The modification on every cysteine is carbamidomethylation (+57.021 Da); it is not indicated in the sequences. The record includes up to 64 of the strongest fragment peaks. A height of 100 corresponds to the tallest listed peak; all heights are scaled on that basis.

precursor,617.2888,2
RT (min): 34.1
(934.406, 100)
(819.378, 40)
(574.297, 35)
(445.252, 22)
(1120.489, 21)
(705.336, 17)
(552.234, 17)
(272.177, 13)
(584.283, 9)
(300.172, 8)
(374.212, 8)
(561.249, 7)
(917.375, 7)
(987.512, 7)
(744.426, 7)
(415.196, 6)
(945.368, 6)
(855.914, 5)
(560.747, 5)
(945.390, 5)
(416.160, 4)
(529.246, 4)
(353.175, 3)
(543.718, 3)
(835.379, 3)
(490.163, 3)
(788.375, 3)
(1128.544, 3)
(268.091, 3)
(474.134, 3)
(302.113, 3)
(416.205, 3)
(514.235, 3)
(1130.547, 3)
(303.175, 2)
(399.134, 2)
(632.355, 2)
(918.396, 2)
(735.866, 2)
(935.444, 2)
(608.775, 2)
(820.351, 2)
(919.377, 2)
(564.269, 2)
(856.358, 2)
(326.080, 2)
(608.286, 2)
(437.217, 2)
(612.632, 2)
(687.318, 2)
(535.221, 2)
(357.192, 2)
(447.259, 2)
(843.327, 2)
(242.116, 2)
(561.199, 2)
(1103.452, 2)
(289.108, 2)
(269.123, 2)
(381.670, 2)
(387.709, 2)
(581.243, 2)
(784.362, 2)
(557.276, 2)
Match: IWDNMEAAQR
Confidence in the match: secure, 99%
Other possibilities: none
Modified residues: none
Error: +1.8 ppm
Bond coverage: 8 of 9
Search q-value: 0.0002
Residues the ladder does not order: Q9-R10
Fragment matches: 934.406: y8; 819.378: y7; 574.297: y5; 445.252: y4; 1120.489: y9; 705.336: y6; 552.234: y9-17^2; 272.177: a2; 300.172: b2; 374.212: y3; 917.375: y8-17; 415.196: b3; 560.747: y9^2; 416.160: internal WDN; 529.246: b4; 353.175: y6^2; 490.163: internal DNME; 302.113: internal WD; 303.175: y2; 608.775: parent-17^2; 608.286: parent-18^2; 687.318: y6-18; 357.192: y3-17; 843.327: b7-17; 1103.452: y9-17; 557.276: y5-17

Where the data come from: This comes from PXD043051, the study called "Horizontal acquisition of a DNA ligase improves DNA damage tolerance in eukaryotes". The analysed material came from Adineta vaga. Experimental condition: material: whole animal soluble protein extract. Proteolysis was carried out with trypsin. Spectrometer: timsTOF Pro.